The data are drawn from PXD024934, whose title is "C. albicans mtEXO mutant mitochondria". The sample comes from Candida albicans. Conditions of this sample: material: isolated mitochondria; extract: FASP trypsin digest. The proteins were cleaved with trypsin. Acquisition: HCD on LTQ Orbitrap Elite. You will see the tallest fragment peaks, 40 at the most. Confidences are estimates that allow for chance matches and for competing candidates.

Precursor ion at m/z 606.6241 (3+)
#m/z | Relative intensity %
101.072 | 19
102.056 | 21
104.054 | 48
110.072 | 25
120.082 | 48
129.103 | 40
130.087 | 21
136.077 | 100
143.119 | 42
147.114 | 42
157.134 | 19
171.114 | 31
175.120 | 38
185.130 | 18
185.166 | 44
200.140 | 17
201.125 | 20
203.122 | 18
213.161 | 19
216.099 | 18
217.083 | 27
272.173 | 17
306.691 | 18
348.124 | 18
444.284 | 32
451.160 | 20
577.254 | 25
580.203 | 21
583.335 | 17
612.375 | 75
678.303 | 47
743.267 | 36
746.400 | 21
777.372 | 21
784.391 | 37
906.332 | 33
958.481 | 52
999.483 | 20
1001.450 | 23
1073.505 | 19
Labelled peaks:
immonium Y	136.077
y8	958.481
immonium M	104.054
a2	143.119
y1	175.120
b2	171.114
immonium H	110.072
immonium E	102.056
y6	746.400
immonium Q	101.072
y9	1073.505
internal-SEM	348.124
y5	583.335
Shortlist: {"VASEMVQDPDYSIAHR": 0.90}
PTMs: none; Theoretical neutral mass: 1816.8414 Da; Bond coverage: 6 of 15; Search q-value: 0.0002; Neutral mass: 1816.850 Da; Order taken from the database: V1-A2, S3-Q7, P9-D10, S12-H15